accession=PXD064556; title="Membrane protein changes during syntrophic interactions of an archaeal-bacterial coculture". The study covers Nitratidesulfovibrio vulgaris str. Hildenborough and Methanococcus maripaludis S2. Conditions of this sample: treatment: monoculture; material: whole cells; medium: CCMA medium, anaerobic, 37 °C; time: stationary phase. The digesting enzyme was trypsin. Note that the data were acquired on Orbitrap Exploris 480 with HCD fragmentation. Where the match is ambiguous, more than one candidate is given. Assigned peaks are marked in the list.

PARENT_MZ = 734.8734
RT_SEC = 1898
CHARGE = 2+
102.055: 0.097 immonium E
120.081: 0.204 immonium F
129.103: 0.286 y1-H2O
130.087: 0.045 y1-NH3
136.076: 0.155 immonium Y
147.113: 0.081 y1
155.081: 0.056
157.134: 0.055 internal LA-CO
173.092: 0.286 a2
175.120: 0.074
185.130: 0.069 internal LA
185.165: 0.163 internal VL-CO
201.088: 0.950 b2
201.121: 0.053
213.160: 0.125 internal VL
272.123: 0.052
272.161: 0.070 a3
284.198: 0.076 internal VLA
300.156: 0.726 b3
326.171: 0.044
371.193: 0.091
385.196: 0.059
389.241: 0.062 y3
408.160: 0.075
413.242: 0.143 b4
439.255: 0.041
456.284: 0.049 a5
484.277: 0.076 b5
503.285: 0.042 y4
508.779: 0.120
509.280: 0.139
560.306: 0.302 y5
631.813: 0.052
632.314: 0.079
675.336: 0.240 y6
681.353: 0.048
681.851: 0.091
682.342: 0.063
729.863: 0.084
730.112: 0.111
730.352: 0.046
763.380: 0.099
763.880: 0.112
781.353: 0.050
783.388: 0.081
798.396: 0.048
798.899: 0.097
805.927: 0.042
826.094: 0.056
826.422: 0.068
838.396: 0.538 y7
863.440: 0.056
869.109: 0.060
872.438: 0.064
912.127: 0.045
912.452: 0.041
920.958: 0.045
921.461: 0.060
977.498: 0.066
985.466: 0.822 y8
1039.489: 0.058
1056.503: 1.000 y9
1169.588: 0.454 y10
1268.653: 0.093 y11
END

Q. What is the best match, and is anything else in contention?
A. AEVLAFYDGNLEK
Estimated confidence: 0.99

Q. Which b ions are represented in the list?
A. b2, b3, b4 and b5.